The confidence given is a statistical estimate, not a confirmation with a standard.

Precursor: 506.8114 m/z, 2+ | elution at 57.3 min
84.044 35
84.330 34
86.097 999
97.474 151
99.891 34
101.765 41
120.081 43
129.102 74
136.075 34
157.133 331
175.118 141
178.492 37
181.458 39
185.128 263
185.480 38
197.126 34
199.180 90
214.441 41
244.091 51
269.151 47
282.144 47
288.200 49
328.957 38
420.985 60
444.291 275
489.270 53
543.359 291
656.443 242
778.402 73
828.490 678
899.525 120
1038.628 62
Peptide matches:
#1 LAGDLVGVLR - 99%
PTMs: none
Molecular formula: C45H81N13O13
Calculated monoisotopic mass: 1011.6077 Da
Error: +0.6 ppm
Neutral mass: 1011.608 Da
Peak identities:
84.044 35 ?
84.330 34 ?
86.097 999 L/I immonium
97.474 151 ?
99.891 34 ?
101.765 41 ?
120.081 43 ?
129.102 74 ?
136.075 34 ?
157.133 331 a2+
175.118 141 y1+
178.492 37 ?
181.458 39 ?
185.128 263 b2+
185.480 38 ?
197.126 34 ?
199.180 90 ?
214.441 41 ?
244.091 51 internal AGD
269.151 47 ?
282.144 47 ?
288.200 49 y2+
328.957 38 ?
420.985 60 ?
444.291 275 y4+
489.270 53 ?
543.359 291 y5+
656.443 242 y6+
778.402 73 ?
828.490 678 y8+
899.525 120 y9+
1038.628 62 ?

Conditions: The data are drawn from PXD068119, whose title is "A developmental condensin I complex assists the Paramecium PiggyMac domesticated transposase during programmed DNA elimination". The sample was obtained from Paramecium tetraurelia. Proteins were subjected to digestion with trypsin. The measurements were made on timsTOF Pro 2.